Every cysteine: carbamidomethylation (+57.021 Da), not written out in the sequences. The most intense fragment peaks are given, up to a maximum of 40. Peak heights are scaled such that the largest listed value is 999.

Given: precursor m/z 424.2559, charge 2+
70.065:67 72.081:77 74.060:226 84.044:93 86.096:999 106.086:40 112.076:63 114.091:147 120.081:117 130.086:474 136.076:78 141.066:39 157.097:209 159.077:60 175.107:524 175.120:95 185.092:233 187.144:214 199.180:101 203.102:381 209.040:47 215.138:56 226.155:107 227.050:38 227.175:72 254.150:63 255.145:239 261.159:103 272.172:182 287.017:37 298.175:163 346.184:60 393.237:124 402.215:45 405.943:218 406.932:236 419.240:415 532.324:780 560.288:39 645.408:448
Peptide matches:
#1 TTILFPR (0.99)
PTMs: none
Molecular formula: C40H66N10O10
Calculated monoisotopic mass: 846.4963 Da
Error: +1.1 ppm
Matched intensity: 71%
Neutral mass: 846.497 Da
Stretches of unproven order: none
What each peak is:
70.065 67 P immonium
72.081 77 none
74.060 226 a1
84.044 93 none
86.096 999 L/I immonium
106.086 40 none
112.076 63 none
114.091 147 none
120.081 117 F immonium
130.086 474 none
136.076 78 none
141.066 39 none
157.097 209 none
159.077 60 none
175.107 524 a2
175.120 95 y1
185.092 233 b2-H2O
187.144 214 internal TI-CO
199.180 101 internal IL-CO
203.102 381 b2
209.040 47 none
215.138 56 internal TI
226.155 107 none
227.050 38 none
227.175 72 internal IL
254.150 63 none
255.145 239 y2-NH3
261.159 103 internal LF
272.172 182 y2
287.017 37 none
298.175 163 b3-H2O
346.184 60 none
393.237 124 none
402.215 45 y3-NH3
405.943 218 none
406.932 236 none
419.240 415 y3
532.324 780 y4
560.288 39 none
645.408 448 y5

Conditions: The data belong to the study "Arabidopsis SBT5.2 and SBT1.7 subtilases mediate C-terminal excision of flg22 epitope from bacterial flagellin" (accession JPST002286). Conditions of this sample: organism: Arabidopsis thaliana; strain: Columbia; material: native 2D gel piece of submerged culture medium; genotype: wild type; medium: B5 liquid medium with 1% sucrose; extract: in-gel Lys-C/trypsin digest. The sample was digested using trypsin. Setup: Q Exactive, HCD.